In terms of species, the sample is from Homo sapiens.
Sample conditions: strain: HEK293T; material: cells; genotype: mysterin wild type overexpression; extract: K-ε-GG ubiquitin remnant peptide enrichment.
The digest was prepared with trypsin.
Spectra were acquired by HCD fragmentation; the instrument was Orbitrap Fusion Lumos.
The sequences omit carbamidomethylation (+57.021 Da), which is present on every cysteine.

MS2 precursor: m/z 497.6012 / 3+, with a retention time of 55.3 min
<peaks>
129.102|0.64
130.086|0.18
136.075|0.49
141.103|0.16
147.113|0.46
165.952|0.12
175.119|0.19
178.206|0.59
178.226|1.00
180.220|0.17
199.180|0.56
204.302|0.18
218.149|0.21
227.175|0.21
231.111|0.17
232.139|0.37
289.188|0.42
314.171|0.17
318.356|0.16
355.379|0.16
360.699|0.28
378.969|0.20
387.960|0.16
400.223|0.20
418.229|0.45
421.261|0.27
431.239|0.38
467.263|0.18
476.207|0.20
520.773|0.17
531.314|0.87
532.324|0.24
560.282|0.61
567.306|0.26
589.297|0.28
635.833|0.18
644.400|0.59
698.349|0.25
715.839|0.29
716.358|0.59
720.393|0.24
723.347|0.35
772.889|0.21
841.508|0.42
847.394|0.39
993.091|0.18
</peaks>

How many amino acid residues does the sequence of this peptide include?
A total of 13 residues.

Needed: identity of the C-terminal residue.
K, lysine.

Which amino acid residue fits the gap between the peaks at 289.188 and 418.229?
Here the gap is 129.041, a match for glutamate (E) with its residue mass of 129.043.

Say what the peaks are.
y1-H2O 129.102, y1-NH3 130.086, y1 147.113, y2 218.149, y3 289.188, internal-IEA 314.171, y4-H2O 400.223, y4 418.229, y5 531.314, y6 644.400, b6-H2O 698.349, b6 716.358, b7 847.394

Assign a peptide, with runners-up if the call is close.
LK[+114.0429]DGSTMLIEAAK (confidence 0.99)

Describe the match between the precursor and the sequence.
The m/z should be 497.6010 in theory, so the error is +0.5 ppm.

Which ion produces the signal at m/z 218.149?
That's y2 at m/z 218.149, in other words the last 2 residues (AK), charge 1+.

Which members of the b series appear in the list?
b6 and b7.